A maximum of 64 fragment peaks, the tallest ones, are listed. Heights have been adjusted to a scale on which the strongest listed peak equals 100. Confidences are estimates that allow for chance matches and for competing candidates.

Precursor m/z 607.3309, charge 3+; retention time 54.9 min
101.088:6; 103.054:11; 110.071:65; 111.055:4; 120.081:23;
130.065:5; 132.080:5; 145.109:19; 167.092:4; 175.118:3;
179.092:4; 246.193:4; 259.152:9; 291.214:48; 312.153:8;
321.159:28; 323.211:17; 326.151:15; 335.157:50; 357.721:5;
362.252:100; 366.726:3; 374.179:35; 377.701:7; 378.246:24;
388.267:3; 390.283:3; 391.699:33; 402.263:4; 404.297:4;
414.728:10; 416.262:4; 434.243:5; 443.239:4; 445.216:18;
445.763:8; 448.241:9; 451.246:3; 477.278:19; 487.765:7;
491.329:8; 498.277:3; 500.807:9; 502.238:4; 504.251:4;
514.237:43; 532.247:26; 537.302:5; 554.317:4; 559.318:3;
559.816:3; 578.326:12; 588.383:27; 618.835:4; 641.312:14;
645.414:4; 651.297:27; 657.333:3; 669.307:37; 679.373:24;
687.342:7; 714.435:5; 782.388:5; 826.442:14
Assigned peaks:
y1 291.214
y2 362.252
y3 477.278
y4 578.326
y5 679.373
y6 826.442
b1 259.152
b2 374.179
b3 445.216
b4 532.247
b5 669.307
b5²⁺ 335.157
b6 782.388
b6²⁺ 391.699
b7²⁺ 448.241
b4-H2O 514.237
b5-H2O 651.297
b5-H2O²⁺ 326.151
a4 504.251
a5 641.312
Imm-H 110.071
Imm-F 120.081
cleaved tag 145.109
Plausible peptides: {"(itraq4)-NDASHLLVFTTDAK(itraq4)": 0.99}
Formula: C75[13C]6H130N20[15N]2O25; Theoretical neutral mass: 1818.9719 Da; Error: -0.6 ppm; Matched intensity: 70%; Bond coverage: 13 of 13; Source protein: Integrin beta-3 (ITGB3, P05106); Protein positions: 266-279; Protein's organism: Homo sapiens; Order not shown by the fragments: none

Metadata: The sample analysed here came from Homo sapiens. Experimental condition: material: brain vessel tissue; groups in itraq mix: control and three intracranial aneurysm subgroups (pooled). The digesting enzyme was trypsin. Instrument used: LTQ Orbitrap. Fragmentation used: HCD.